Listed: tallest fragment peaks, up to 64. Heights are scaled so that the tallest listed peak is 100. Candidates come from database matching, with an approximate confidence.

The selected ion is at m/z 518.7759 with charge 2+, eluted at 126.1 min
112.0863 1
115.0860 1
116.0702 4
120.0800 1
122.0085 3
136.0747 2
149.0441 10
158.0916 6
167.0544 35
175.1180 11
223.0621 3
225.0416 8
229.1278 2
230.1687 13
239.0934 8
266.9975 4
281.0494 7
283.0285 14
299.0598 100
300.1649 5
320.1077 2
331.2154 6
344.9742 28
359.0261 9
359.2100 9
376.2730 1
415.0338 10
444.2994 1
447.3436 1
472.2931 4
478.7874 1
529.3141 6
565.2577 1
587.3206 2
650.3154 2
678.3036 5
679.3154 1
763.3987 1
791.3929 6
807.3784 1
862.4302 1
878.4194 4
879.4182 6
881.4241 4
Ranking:
#1 [TMT6plex]-ELGC[Methylthio]LAR: almost certain, 98%
Chemical formula: C40[13C]4H78N11[15N]O12S2
Theoretical neutral mass: 1035.5408 Da
Precursor mass error: -3.4 ppm
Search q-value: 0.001
Organism: Rattus norvegicus
Neutral mass: 1035.537 Da
Peak annotations:
112.0863 1 immonium R-NH3
115.0860 1 ?
116.0702 4 ?
120.0800 1 ?
122.0085 3 ?
136.0747 2 ?
149.0441 10 ?
158.0916 6 y1-NH3
167.0544 35 ?
175.1180 11 y1
223.0621 3 ?
225.0416 8 ?
229.1278 2 y2-NH3
230.1687 13 whole tag
239.0934 8 ?
266.9975 4 ?
281.0494 7 ?
283.0285 14 ?
299.0598 100 ?
300.1649 5 ?
320.1077 2 ?
331.2154 6 a1
344.9742 28 ?
359.0261 9 ?
359.2100 9 b1
376.2730 1 ?
415.0338 10 ?
444.2994 1 a2
447.3436 1 ?
472.2931 4 b2
478.7874 1 ?
529.3141 6 b3
565.2577 1 y5
587.3206 2 ?
650.3154 2 a4
678.3036 5 b4
679.3154 1 ?
763.3987 1 a5
791.3929 6 b5
807.3784 1 ?
862.4302 1 b6
878.4194 4 ?
879.4182 6 ?
881.4241 4 ?

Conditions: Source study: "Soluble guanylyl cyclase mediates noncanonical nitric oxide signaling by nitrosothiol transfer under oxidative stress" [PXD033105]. Species in the dataset: Mus musculus and Rattus norvegicus. Protease for the digest: trypsin. The peptides were measured on Q Exactive HF.